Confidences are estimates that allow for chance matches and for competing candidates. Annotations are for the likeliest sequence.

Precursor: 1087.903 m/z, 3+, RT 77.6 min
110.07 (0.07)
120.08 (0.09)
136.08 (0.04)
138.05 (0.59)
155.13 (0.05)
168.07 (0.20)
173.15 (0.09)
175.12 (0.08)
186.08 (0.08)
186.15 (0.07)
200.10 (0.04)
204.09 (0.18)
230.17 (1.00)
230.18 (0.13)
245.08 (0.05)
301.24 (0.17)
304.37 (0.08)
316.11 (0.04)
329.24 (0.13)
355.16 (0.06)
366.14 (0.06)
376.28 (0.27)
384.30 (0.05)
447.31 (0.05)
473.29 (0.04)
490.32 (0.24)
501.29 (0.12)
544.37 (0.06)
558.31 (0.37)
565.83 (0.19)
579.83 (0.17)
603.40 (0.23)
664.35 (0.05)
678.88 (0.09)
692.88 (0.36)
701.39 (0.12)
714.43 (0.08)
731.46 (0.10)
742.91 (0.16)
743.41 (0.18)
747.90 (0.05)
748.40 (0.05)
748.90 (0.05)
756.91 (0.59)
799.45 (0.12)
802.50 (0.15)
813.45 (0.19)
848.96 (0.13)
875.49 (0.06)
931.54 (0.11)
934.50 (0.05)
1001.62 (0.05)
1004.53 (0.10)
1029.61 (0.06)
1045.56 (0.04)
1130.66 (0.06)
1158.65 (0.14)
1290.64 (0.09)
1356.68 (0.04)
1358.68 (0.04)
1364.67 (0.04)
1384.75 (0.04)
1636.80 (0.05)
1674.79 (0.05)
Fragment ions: whole tag 230.17 | b9^2 756.91 | b3 558.31 | b8^2 692.88 | y1 376.28 | y2 490.32 | y3 603.40 | b10^2 813.45 | b6^2 579.83 | a1 301.24 | y5 802.50 | b6 1158.65 | b1 329.24 | b11^2 848.96 | y6 931.54 | y4 731.46 | imm. F 120.08 | y9 1290.64 | y4-NH3 714.43 | internal PEQ 355.16 | b5 1029.61 | a6 1130.66 | internal DE 245.08 | a5 1001.62 | b9-NH3^2 M+1 748.90 | b9-NH3^2 748.40 | b9-H2O^2 747.90 | y12 1636.80 | b8 1384.75 | y2-NH3 473.29 | internal AQ 200.10 | internal DEA 316.11
Top hit: (+229.16)-VNDNK(+229.16)EPEQIAFQDEDEAQLNK(+229.16) (99%)
Formula: C132[13C]12H228N33[15N]3O49 | Bond coverage: 15 of 21 | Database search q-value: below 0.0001 | Source protein: Chromatin assembly factor 1 subunit B (CHAF1B, Q13112) | Location: 95-116 | Observed mass: 3260.687 Da | Residues whose order the peaks leave open: N2-D3, N4-K5, P7-E8, F12-Q13, D14-D16

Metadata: Source species: Homo sapiens. Conditions of this sample: run type: fraction series; material: cells; fraction: 2. Digestion of the proteins employed trypsin. Instrument used: Q Exactive HF. Fragmentation used: HCD.